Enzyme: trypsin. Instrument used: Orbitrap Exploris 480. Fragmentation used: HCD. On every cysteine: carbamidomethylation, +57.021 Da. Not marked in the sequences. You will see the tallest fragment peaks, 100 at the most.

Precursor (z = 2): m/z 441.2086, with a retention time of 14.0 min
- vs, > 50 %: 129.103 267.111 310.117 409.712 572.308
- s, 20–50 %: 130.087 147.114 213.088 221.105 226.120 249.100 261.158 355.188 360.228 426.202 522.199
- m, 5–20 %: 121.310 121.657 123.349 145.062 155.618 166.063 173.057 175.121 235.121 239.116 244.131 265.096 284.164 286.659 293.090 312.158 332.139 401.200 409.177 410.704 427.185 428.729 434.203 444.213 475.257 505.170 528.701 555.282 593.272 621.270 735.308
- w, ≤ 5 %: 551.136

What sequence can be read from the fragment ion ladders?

In neutral form, the 2+ precursor at m/z 441.2086 has a mass of 880.403 Da.

y series, reading in from the C-terminus, initial value water plus a proton (19.018):
y1 147.114: +128.096 = K
y2 261.158: +114.044 = N
y3 360.228: +99.070 = V
y4 475.257: +115.029 = D
y5 572.308: +97.051 = P
Final y -> MH+: 309.10 = residues left unassigned

For the b series, read from the N-terminus and start from a proton (1.007):
b(n) 173.057: +172.050 = a gap that fits D + G (order open)
b(n) 310.117: +137.060 = H
b(n) 522.199: +212.082 = a gap that fits D + P (order open)
b(n) 621.270: +99.071 = V
b(n) 735.308: +114.038 = N
Step from the last b ion to MH+ less water: 128.09 = K

These singly charged ions give only part of the sequence: (172.050 Da)HPDVNK.

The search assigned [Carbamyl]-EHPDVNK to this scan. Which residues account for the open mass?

[Carbamyl]-E accounts for the 172.050 gap (calc. 172.048).
Whole peptide: calculated 880.404 Da, measured 880.403.

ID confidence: 0.85
Marked peaks: y1-H2O = 129.103, y1-NH3 = 130.087, a1 = 145.062, y1 = 147.114, b1 = 173.057, internal PD = 213.088, internal HP = 235.121, y2-NH3 = 244.131, y2 = 261.158, y5 2+ = 286.659, b2 = 310.117, internal PDV = 312.158, y6 2+ = 355.188, y3 = 360.228, internal PDVN = 426.202, y4 = 475.257, b4 = 522.199, y5-NH3 = 555.282, y5 = 572.308, a5 = 593.272, b5 = 621.270, b6 = 735.308